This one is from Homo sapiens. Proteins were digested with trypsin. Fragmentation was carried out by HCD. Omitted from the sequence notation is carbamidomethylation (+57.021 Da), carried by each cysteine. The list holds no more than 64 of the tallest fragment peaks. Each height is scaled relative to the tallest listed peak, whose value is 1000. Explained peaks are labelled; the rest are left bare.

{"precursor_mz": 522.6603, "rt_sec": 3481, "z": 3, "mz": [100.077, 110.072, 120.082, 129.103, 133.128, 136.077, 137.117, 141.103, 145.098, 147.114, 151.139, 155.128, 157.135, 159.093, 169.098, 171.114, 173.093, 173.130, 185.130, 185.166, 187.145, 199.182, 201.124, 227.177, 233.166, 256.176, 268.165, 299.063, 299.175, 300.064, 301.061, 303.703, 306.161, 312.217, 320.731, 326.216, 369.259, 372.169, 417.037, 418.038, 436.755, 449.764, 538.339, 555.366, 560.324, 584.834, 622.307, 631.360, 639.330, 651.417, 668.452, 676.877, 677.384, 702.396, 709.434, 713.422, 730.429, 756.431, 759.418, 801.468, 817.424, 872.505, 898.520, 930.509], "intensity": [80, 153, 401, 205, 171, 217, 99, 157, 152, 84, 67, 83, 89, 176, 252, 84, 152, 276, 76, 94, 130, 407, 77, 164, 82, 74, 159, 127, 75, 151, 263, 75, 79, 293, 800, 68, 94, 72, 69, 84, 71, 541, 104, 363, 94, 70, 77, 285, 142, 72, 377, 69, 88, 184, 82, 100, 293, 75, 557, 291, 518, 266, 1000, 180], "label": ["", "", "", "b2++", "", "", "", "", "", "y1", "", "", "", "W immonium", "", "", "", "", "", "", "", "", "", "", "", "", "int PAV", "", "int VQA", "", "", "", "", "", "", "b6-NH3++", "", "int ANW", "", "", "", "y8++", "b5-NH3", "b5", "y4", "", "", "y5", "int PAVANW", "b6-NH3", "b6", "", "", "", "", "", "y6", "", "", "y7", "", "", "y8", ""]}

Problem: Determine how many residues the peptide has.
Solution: Peptide length = 14 residues.

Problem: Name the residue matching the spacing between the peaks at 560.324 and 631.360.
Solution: With a residue mass of 71.037, alanine (A) matches the gap of 71.036.

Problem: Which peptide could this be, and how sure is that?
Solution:
1) KKVQAIPAVANWIK (secure)

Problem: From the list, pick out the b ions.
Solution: b2, b5 and b6.

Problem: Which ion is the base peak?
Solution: That's y8 at m/z 898.520, in other words the last 8 residues (PAVANWIK), charge 1+.

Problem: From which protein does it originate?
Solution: Hematopoietic prostaglandin D synthase (HPGDS, O60760), residues 179 to 192.

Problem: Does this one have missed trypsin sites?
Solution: Yes, 2; the enzyme did not cut after K1 and K2.